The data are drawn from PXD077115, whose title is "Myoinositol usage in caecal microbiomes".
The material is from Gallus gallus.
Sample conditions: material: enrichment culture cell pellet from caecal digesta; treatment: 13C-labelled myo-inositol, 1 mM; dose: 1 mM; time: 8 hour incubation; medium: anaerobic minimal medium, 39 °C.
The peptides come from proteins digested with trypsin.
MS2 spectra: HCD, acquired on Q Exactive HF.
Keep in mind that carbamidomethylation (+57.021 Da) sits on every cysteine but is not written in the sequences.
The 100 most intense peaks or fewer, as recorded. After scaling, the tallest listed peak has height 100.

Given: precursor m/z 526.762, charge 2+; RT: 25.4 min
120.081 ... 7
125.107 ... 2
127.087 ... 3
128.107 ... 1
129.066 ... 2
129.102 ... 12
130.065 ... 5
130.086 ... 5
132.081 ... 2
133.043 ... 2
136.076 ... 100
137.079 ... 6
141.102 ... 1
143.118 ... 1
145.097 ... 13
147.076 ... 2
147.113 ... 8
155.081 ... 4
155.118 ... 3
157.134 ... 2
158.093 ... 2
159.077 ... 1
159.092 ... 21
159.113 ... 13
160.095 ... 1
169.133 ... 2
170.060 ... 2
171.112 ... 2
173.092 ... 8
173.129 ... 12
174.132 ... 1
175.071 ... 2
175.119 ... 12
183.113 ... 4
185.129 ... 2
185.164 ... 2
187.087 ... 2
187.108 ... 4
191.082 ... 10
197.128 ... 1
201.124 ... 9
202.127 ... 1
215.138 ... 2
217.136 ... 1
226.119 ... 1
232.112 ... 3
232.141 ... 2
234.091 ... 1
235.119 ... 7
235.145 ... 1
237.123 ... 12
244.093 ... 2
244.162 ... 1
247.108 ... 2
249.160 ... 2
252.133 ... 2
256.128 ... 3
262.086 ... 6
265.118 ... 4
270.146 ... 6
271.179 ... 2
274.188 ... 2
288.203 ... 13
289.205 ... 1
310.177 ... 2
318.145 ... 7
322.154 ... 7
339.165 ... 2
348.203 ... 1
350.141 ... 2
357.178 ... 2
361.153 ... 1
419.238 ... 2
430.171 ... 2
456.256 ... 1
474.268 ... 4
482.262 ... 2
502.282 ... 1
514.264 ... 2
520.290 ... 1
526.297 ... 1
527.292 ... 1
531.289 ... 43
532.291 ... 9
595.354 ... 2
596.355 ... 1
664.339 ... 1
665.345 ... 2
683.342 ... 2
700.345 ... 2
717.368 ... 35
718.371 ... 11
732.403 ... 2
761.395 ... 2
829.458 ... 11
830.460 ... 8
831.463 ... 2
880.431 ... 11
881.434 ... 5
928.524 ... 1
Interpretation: ATYWGGEIR
Confidence: confident
PTMs: none
Chemical formula: C48H69N13O14
Theoretical neutral mass: 1051.5087 Da
Cleavages seen: 6 of 8
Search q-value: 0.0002
Residues whose order the peaks leave open: A1-T2, G6-E7
Labelled peaks: 136.076 (imm(Y)); 137.079 (imm(Y) isotope); 145.097 (a2); 155.081 (b2-H2O); 158.093 (y1-NH3); 159.092 (imm(W)); 160.095 (imm(W) isotope); 173.092 (b2); 175.119 (y1); 237.123 (internal TY-CO); 244.093 (internal GGE); 247.108 (internal TY-H2O); 265.118 (internal TY); 271.179 (y2-NH3); 288.203 (y2); 289.205 (y2 isotope); 318.145 (b3-H2O); 357.178 (internal GGEI); 430.171 (internal WGGE); 456.256 (y4-H2O); 474.268 (y4); 514.264 (y5-NH3); 531.289 (y5); 532.291 (y5 isotope); 700.345 (y6-NH3); 717.368 (y6); 718.371 (y6 isotope); 880.431 (y7); 881.434 (y7 isotope)
Probable co-eluting peptide: LSSVTCVPHLATYK (3+, m/z 525.94): 147.113 (y1); 201.124 (b2); 310.177 (y2); 482.262 (y4); 732.403 (y6); 829.458 (y7); 928.524 (y8)